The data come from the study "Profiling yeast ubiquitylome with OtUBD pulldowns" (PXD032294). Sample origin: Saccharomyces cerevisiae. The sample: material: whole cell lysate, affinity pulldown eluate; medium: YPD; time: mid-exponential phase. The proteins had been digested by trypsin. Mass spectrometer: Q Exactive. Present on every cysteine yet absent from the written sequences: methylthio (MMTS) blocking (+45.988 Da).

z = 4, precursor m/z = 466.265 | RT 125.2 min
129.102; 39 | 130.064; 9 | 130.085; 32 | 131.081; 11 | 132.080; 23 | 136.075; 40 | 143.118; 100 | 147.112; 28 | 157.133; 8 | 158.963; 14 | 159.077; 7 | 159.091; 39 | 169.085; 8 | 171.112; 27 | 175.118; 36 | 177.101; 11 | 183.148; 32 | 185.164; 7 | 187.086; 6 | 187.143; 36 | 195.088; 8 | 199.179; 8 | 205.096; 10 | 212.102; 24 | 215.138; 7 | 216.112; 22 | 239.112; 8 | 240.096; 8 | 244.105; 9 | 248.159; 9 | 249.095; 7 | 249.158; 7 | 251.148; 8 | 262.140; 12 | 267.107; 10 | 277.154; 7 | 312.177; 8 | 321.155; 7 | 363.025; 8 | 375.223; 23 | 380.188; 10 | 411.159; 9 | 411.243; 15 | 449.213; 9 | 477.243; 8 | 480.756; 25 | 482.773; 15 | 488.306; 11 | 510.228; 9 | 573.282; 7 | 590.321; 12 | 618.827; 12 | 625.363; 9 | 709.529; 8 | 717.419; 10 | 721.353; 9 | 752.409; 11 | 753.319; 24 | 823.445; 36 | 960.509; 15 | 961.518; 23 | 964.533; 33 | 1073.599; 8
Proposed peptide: GIASALIYLHANNIVHR
Conf.: high
Calculated monoisotopic mass: 1861.0323 Da
Intensity explained: 32%
Backbone bonds with an ion: 9 of 16
Source protein: Serine/threonine protein kinase KIN1 (KIN1, P13185)
Organism: Saccharomyces cerevisiae
Observed mass: 1861.031 Da
Fragment annotation:
136.075  immonium Y
143.118  a2
171.112  b2
175.118  y1
312.177  y2
411.243  y3
480.756  y8++
618.827  y10++
752.409  y6
823.445  y7
960.509  y8
1073.599  y9
Likely also present: FGWDTHGVPIEHIIDK (4+), giving y1 147.112, b2 205.096, y2 262.140, y3 375.223, y4 488.306, y5 625.363, y8 964.533